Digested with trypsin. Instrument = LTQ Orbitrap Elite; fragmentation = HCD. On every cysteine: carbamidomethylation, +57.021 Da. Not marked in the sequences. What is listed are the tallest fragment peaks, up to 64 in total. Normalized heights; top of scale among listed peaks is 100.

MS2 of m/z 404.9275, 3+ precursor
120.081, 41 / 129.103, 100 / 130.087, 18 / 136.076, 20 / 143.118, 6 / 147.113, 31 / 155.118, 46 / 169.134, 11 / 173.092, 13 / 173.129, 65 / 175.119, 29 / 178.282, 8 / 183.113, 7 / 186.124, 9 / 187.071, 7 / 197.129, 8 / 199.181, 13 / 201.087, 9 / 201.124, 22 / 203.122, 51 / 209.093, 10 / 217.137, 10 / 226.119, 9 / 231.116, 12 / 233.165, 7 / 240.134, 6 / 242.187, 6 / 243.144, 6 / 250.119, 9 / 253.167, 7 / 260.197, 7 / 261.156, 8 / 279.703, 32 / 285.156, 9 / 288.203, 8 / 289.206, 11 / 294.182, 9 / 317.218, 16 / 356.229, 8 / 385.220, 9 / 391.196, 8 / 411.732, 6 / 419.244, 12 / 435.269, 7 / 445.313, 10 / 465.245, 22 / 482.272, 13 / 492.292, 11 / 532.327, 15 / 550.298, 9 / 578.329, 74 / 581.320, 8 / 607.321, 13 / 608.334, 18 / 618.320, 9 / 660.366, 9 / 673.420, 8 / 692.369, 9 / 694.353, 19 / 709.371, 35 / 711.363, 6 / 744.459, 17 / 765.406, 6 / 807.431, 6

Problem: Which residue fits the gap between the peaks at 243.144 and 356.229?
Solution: Observed difference: 113.085. Matching residue: leucine or isoleucine (L/I). Residue mass: 113.084.

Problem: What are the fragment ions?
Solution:
129.103 → y1-H2O
130.087 → y1-NH3
147.113 → y1
226.119 → b2-NH3
242.187 → y2-H2O
243.144 → b2
260.197 → y2
279.703 → y5++
317.218 → y3
356.229 → b3
445.313 → y4
673.420 → y6
744.459 → y7

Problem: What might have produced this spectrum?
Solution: NKLIADLKGLK [almost certain]

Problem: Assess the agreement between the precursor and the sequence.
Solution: Calc. m/z 404.9273, error +0.4 ppm.

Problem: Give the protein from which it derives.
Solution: Sperm-associated antigen 16 protein (Spag16, Q8K450), residues 201 to 211.

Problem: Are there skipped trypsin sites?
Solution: 2 (after K2 and K8).

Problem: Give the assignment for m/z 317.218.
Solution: m/z: 317.218 | Ion: y3 | Description: the last 3 residues (GLK), charge 1+